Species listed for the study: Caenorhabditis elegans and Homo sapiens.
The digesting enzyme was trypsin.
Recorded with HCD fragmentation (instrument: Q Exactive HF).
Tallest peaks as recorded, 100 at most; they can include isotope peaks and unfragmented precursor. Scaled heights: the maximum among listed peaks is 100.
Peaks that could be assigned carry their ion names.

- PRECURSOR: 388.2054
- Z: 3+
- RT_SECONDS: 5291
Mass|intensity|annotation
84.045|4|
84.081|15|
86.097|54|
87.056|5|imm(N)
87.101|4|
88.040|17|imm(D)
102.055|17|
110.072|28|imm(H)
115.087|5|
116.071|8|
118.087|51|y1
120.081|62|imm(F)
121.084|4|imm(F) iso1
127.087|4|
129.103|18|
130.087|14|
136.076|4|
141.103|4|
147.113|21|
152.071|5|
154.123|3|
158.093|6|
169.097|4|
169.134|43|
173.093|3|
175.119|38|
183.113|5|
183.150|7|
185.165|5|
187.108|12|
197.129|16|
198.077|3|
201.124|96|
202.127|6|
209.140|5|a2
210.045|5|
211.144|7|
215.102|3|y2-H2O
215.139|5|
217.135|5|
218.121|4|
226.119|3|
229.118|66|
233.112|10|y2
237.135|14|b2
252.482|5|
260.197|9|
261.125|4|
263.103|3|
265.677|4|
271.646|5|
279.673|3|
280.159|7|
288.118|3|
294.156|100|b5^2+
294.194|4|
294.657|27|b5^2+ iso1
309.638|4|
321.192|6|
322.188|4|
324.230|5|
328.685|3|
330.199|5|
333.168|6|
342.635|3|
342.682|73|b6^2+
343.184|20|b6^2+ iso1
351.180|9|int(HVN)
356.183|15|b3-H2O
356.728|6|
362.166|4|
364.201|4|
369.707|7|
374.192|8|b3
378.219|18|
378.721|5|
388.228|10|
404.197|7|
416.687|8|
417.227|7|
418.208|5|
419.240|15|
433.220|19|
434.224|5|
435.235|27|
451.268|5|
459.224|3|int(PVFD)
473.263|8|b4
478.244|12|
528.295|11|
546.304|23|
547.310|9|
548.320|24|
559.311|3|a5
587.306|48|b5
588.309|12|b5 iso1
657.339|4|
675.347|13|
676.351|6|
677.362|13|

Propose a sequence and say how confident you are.
HVHVNPVFDV
Chance of being right: 0.99

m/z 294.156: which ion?
m/z 294.156, ion b5^2+, the first 5 residues (HVHVN), charge 2+.